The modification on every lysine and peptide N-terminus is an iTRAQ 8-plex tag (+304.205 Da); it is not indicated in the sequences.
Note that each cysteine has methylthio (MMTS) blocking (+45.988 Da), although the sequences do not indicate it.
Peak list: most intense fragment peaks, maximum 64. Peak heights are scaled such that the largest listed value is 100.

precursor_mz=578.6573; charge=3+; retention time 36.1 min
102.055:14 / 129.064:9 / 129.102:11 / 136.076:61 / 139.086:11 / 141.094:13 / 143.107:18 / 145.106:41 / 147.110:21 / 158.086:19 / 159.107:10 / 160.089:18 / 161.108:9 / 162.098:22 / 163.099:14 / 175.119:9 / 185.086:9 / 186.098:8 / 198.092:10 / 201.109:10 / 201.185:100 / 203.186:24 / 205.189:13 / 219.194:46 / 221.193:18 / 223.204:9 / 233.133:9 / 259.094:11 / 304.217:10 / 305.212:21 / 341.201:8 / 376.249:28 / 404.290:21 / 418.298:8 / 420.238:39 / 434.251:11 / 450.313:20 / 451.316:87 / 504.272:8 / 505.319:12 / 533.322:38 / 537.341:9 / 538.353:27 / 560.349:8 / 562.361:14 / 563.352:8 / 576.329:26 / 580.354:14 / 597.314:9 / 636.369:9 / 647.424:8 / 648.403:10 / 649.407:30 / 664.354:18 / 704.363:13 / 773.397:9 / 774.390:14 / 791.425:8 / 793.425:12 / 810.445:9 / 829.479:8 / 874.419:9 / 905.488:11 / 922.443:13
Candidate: AEAESLYQSK
Match confidence: confident
PTMs: only the fixed ones
Share of listed intensity explained: 26%
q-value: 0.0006
Identified fragments: 102.055 is immonium E, 136.076 is immonium Y, 305.212 is whole tag, 376.249 is b1, 451.316 is y1, 538.353 is y2, 576.329 is b3, 648.403 is y3-H2O, 774.390 is b5-H2O, 829.479 is y4, 905.488 is b6

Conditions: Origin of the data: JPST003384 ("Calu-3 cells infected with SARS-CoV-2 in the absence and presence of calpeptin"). The biological material was derived from Homo sapiens. Experimental condition: strain: Calu-3; material: cells. Proteolytic enzyme: trypsin. Instrument used: TripleTOF 5600.